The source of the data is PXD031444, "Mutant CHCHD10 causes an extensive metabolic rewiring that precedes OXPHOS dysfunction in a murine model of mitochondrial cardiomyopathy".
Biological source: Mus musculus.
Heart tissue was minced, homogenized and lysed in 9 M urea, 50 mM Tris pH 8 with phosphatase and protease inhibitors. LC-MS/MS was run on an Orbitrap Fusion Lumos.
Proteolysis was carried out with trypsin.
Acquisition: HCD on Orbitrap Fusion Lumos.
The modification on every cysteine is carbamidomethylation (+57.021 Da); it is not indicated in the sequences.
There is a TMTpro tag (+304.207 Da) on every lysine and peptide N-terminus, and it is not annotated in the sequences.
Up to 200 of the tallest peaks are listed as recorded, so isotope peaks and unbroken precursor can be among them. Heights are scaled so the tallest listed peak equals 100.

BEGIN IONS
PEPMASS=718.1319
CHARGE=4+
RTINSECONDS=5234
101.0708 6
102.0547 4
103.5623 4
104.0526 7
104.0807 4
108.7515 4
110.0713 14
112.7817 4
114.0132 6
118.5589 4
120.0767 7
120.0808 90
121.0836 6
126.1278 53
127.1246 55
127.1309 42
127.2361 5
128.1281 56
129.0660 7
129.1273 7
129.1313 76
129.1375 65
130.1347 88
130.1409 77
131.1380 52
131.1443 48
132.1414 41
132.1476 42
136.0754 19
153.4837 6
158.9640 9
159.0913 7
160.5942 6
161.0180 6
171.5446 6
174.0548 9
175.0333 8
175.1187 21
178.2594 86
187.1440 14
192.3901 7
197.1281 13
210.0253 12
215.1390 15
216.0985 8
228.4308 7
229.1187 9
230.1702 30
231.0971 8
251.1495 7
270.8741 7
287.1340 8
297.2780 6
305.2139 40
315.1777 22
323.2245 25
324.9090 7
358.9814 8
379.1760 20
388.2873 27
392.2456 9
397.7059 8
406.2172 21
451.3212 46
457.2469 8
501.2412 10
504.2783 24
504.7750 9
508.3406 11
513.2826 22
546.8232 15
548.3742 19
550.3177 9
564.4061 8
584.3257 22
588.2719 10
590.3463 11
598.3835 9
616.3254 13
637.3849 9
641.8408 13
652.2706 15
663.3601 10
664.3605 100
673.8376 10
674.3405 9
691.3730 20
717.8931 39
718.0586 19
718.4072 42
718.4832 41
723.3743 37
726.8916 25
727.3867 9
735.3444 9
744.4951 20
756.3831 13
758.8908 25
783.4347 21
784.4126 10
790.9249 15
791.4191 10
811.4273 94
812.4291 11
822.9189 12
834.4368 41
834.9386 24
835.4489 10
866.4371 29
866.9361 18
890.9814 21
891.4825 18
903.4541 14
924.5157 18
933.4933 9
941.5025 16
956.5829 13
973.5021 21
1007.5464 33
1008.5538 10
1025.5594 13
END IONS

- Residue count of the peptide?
  A total of 21 residues.

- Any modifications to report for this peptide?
  Yes, list oxidation on M20.

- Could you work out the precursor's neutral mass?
  2868.498 Da, found by subtracting 1.00728 from the m/z and multiplying the difference by 4.

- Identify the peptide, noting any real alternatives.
    STGNFLTLSQAVDKFSADGM[Oxidation]R	99%

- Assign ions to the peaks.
  175.1187,y1
379.1760,y3
652.2706,y6
616.3254,y8++
673.8376,y9++
723.3743,y10++
758.8908,y11++
822.9189,y12++
866.4371,y13++
973.5021,y15++
392.2456,b1
550.3177,b3
664.3605,b4
811.4273,b5
924.5157,b6
1025.5594,b7
315.1777,y3-CH4SO
501.2412,y5-CH4SO
588.2719,y6-CH4SO
735.3444,y7-CH4SO
584.3257,y8-CH4SO++
641.8408,y9-CH4SO++
691.3730,y10-CH4SO++
726.8916,y11-CH4SO++
790.9249,y12-CH4SO++
834.4368,y13-CH4SO++
941.5025,y15-CH4SO++
1007.5464,b7-H2O
783.4347,a5
287.1340,internal-SQA
101.0708,immonium Q
104.0526,immonium M
120.0808,immonium F
305.2139,cleaved tag
126.1278,tag reporter
127.1246,tag reporter
127.1309,tag reporter
128.1281,tag reporter
129.1273,tag reporter
129.1313,tag reporter
129.1375,tag reporter
130.1347,tag reporter
130.1409,tag reporter
131.1380,tag reporter
131.1443,tag reporter
132.1414,tag reporter
132.1476,tag reporter
121.0836,immonium F M+1
674.3405,y9++ M+1
727.3867,y11-CH4SO++ M+1
812.4291,b5 M+1
834.9386,y13-CH4SO++ M+1
866.9361,y13++ M+1
1008.5538,b7-H2O M+1